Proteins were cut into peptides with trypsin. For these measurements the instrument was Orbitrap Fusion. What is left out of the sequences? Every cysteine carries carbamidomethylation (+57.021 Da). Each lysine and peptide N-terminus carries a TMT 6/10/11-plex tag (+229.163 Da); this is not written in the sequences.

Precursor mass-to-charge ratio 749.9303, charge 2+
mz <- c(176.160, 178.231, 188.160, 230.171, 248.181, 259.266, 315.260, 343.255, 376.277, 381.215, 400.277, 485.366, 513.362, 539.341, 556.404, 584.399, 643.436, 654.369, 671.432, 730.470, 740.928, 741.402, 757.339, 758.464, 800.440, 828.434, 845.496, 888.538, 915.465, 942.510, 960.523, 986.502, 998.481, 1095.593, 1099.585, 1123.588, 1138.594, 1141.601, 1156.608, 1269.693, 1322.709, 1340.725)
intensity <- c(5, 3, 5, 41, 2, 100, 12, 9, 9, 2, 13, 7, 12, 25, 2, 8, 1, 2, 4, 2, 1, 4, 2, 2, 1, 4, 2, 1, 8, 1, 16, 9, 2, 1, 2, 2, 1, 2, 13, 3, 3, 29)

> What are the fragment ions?
376.277 (y1 +K); 539.341 (y2 +Y); 654.369 (y3 +D); 741.402 (y4 +S); 828.434 (y5 +S); 915.465 (y6 +S); 986.502 (y7 +A); 1099.585 (y8 +L); 1156.608 (y9 +G); 343.255 (b1 +I); 400.277 (b2 +G); 513.362 (b3 +L); 584.399 (b4 +A); 671.432 (b5 +S); 758.464 (b6 +S); 845.496 (b7 +S); 960.523 (b8 +D); 1123.588 (b9 +Y); 1138.594 (y9-H2O); 942.510 (b8-H2O); 315.260 (a1); 485.366 (a3); 556.404 (a4); 643.436 (a5); 730.470 (a6); 1095.593 (a9); 740.928 (precursor-H2O++); 230.171 (intact tag)

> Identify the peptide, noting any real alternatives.
IGLASSSDYK
Probability correct: 0.99
Also possible: none

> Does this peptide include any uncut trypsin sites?
No missed cleavages.

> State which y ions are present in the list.
y1, y2, y3, y4, y5, y6, y7, y8 and y9.

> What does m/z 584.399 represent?
m/z: 584.399 | Ion: b4 | Description: the first 4 residues (IGLA), charge 1+

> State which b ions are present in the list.
b1, b2, b3, b4, b5, b6, b7, b8 and b9.